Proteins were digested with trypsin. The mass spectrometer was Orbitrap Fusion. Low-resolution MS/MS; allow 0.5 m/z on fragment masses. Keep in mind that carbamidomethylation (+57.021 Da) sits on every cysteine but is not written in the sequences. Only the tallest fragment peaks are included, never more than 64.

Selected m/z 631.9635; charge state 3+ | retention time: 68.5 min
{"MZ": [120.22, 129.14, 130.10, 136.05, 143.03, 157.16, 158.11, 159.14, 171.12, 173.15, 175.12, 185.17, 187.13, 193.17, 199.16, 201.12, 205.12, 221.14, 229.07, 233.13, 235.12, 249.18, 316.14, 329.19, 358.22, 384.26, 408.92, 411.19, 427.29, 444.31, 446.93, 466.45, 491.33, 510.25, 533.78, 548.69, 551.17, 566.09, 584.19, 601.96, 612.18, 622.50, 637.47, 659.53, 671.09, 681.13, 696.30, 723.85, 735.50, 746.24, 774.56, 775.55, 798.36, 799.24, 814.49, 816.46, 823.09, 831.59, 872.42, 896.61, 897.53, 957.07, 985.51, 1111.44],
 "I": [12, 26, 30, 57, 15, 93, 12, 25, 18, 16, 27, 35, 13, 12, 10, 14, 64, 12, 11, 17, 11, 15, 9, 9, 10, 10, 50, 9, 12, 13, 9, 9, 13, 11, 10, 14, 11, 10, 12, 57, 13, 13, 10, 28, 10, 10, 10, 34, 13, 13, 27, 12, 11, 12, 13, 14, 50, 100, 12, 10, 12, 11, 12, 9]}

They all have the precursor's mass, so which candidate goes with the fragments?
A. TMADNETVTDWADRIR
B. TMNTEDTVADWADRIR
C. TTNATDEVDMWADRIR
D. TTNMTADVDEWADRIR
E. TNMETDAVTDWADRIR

Result: B, TMNTEDTVADWADRIR. b and y ions matched to peaks: 11 for A, 14 for B, 6 for C, 9 for D and 11 for E.

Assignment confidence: 99%
Ions assigned: 157.16: y1-H2O, 159.14: immonium W, 175.12: y1, 205.12: a2, 233.13: b2, 408.92: y6++, 427.29: y3-NH3, 444.31: y3, 446.93: b8++, 466.45: y7++, 551.17: y9++, 601.96: y10++, 659.53: y11++ or b12-H2O++, 723.85: y12++, 774.56: y13++, 798.36: y6-H2O, 816.46: y6, 831.59: y14++